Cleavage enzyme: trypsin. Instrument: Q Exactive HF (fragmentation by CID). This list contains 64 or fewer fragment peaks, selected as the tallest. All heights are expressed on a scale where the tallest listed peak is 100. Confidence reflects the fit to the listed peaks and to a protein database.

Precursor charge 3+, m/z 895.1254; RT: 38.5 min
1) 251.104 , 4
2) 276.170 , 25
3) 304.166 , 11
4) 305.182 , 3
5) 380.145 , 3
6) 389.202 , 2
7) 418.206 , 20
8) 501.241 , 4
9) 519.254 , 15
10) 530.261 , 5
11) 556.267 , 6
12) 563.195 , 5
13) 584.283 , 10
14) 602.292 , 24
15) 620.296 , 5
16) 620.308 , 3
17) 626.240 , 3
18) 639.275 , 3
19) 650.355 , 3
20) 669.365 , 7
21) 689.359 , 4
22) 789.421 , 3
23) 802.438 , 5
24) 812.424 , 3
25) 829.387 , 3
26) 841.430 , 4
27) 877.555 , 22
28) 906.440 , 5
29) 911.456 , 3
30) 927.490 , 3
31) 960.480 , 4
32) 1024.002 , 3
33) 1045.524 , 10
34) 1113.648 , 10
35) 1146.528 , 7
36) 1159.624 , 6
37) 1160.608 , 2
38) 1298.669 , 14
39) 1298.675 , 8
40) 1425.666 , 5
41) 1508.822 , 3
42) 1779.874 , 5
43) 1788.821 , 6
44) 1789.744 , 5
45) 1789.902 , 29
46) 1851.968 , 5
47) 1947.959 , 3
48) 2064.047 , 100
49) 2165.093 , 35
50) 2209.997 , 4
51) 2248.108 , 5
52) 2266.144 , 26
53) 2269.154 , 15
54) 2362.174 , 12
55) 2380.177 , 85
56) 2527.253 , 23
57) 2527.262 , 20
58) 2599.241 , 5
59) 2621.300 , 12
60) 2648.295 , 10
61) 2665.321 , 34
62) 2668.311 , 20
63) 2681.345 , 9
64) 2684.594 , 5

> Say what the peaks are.
a2 at 276.17; b2 at 304.17; b3 at 418.21; b4-H2O at 501.24; b4 at 519.25; b5-H2O at 602.29; b5 at 620.31; y6 at 669.37; y12-H2O²⁺ at 689.36; y14²⁺ at 812.42; y18-NH3²⁺ at 1024.00; y10 at 1159.62; b12 at 1425.67; y13 at 1508.82; y16 at 1851.97; y18 at 2064.05; y19 at 2165.09; y20-H2O at 2248.11; y20 at 2266.14; y21-H2O at 2362.17; y21 at 2380.18; y22 at 2527.25

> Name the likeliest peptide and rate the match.
[Carbamidomethyl]-VFNTTPDDLDLHVIYDVSHNIAK
Match confidence: 85%

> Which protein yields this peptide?
RNA-splicing ligase RtcB homolog (Rtcb, Q99LF4), residues 335 to 357.

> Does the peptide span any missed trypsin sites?
None.

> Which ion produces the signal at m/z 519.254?
The identity of the m/z 519.254 peak is b4: the first 4 residues (VFNT), charge 1+.